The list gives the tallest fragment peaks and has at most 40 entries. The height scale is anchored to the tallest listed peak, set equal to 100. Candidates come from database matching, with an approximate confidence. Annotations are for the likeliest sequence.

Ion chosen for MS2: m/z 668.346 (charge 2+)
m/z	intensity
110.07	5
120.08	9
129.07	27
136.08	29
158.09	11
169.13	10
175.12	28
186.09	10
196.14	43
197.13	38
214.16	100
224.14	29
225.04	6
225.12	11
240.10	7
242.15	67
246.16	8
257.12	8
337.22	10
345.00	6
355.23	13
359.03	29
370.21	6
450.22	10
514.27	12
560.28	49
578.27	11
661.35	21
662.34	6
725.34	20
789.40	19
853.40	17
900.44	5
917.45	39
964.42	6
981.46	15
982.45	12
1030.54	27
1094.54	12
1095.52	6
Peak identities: 175.12 y1 +R, 450.22 y3 +QM(+15.99), 578.27 y4 +Q, 725.34 y5 +F, 853.40 y6 +Q, 981.46 y7 +Q, 1094.54 y8 +I, 242.15 b2 +QI, 355.23 b3 +I, 158.09 y1-NH3, 514.27 y4-CH4SO, 661.35 y5-CH4SO, 789.40 y6-CH4SO, 917.45 y7-CH4SO, 964.42 y7-NH3, 1030.54 y8-CH4SO, 224.14 b2-H2O, 225.12 b2-NH3, 337.22 b3-H2O, 214.16 a2, 257.12 int. QQ, 370.21 int. IQQ, 120.08 immonium F
Peptide call: QIIQQFQQM(+15.99)R
Probability correct: 0.99
Mods: oxidation on M9
Precursor neutral mass: 1334.677 Da

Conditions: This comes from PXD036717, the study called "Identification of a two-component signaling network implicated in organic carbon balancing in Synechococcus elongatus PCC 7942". The sample comes from Synechococcus elongatus PCC 7942 = FACHB-805. Conditions of this sample: strain: PCC 7942; material: cells; genotype: sucrose export strain (CscB-SPS); extract: streptavidin-enriched biotinylated proteins; comparison: ManS-APEX2 bait versus parent strain without fusion. The protease used was trypsin. The experiment used Q Exactive as its mass spectrometer. Peaks come from MaxQuant's processed lists, in which most multiply charged fragments are given as 1+.